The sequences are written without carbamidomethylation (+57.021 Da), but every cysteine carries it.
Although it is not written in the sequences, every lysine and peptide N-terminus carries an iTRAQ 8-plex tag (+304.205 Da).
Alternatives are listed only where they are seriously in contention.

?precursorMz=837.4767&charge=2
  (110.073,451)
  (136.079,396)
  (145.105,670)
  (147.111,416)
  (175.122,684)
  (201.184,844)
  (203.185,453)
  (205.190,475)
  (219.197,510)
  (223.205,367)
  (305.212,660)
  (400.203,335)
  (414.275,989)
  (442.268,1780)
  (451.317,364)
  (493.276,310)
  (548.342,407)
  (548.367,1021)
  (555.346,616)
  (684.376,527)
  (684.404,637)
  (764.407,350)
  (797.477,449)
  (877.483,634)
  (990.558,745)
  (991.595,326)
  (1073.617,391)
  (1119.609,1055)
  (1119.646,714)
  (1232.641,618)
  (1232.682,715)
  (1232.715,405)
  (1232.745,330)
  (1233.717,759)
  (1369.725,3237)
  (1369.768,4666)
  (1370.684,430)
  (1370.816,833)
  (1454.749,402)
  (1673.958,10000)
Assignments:
110.073 → imm(H)
305.212 → cleaved tag
414.275 → a1
442.268 → b1
555.346 → b2
684.404 → b3
764.407 → y6
797.477 → b4
877.483 → y7
990.558 → y8
1073.617 → b6
1119.609 → y9
1232.715 → y10
1673.958 → precursor
Candidate: HLEIIYAINQR (99%)
Formula: C69[13C]7H124N21[15N]O20
Theoretical neutral mass: 1672.9567 Da
Explained intensity: 48%
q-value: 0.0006
Source protein: Alpha-1,4 glucan phosphorylase (PYGL, A0ABI7VWS2)
Location: 430-440
Species: Felis catus
Measured neutral mass: 1672.939 Da
Residues the ladder does not order: A7-R11

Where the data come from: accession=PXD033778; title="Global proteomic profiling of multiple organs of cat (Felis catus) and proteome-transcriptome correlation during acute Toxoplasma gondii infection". The sample was taken from Felis catus. Conditions of this sample: time: 7 days post-infection. enzyme=trypsin. The data come from TripleTOF 5600.